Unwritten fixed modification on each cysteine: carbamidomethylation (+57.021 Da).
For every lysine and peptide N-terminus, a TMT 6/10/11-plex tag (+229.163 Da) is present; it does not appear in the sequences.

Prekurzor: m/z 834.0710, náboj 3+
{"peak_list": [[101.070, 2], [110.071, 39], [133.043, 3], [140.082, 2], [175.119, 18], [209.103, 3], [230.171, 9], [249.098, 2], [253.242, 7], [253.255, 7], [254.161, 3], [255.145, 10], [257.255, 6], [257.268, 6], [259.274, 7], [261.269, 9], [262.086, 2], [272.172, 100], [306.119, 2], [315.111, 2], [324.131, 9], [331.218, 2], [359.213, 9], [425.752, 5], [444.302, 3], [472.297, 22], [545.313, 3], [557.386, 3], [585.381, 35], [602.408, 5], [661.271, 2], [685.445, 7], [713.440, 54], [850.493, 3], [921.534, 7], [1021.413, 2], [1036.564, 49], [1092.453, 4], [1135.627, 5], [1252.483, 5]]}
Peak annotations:
y1 +R: 175.119
y2 +P: 272.172
y6: 661.271
y9 +TCV: 1021.413
y10 +A: 1092.453
y11 +C: 1252.483
b1 +E: 359.213
b2 +L: 472.297
b3 +L: 585.381
b4 +Q: 713.440
b5 +H: 850.493
b5^2: 425.752
b6 +A: 921.534
b7 +D: 1036.564
b8 +V: 1135.627
y2-H2O: 254.161
y2-NH3: 255.145
a1: 331.218
a2: 444.302
a3: 557.386
a4: 685.445
internal HA: 209.103
internal TC: 262.086
internal HAD: 324.131
imm Q: 101.070
imm H: 110.071
imm C(cam): 133.043
tag ion: 230.171
Assignment: ELLQHADVICATCVGCGDPR (0.99)
Calculated mass: 2499.1871 Da; Precursor error: +1.6 ppm; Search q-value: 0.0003; From protein: Regulator of nonsense transcripts 1 (MGAL_10B032222, A0A8B6E947)

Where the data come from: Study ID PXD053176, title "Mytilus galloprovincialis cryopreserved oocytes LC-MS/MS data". Sampled organism(s): Mytilus galloprovincialis. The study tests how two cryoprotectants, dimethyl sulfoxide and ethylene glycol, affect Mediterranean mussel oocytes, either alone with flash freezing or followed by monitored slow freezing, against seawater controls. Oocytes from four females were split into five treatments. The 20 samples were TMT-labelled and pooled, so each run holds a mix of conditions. Sample conditions: material: oocytes; multiplexed conditions: seawater control, DMSO 1.5 M, ethylene glycol 1.5 M, each cryoprotectant with flash freezing or monitored slow freezing; fraction: 4. Cleaved with trypsin. Instrument: LTQ Orbitrap Elite.